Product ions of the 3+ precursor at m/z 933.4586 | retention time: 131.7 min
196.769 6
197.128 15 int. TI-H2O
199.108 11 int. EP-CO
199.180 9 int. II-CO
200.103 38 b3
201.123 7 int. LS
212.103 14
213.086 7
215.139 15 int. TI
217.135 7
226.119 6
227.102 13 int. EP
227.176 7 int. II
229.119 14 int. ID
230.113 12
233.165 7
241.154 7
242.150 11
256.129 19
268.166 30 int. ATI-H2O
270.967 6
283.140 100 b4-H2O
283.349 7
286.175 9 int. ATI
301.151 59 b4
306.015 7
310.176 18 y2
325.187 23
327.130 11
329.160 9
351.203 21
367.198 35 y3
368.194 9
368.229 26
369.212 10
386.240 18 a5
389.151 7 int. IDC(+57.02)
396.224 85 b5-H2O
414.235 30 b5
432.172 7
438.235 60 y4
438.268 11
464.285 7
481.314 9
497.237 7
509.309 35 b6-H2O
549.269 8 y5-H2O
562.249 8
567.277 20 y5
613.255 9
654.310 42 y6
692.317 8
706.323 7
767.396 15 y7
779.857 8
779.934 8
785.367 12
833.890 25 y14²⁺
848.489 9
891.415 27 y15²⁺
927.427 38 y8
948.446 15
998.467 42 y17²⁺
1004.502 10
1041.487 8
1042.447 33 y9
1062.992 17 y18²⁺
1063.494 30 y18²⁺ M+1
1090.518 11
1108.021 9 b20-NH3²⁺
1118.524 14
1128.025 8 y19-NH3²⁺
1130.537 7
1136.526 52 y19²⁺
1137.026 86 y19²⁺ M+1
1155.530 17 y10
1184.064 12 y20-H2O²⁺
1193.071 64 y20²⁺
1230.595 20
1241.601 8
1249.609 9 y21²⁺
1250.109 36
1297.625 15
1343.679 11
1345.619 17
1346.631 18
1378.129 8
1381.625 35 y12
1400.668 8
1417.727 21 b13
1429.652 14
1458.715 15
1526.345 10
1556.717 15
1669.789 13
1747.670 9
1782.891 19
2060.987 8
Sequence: GAATIIFETIDREPEIDC(+57.02)LSEAGYK (very high, 99%)
Calculated mass: 2797.3480 Da | Share of listed intensity explained: 66% | Backbone bonds with an ion: 18 of 24 | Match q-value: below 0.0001 | Source protein: Bile salt export pump (LOC127378842, A0A8C4HBF1) | Residues: 421-445

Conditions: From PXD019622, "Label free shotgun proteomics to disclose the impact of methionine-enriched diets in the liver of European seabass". The sample under study is from Dicentrarchus labrax. Experimental condition: material: liver; time: 85 days of feeding. Enzyme: trypsin. Measurements were performed with Q Exactive as the instrument.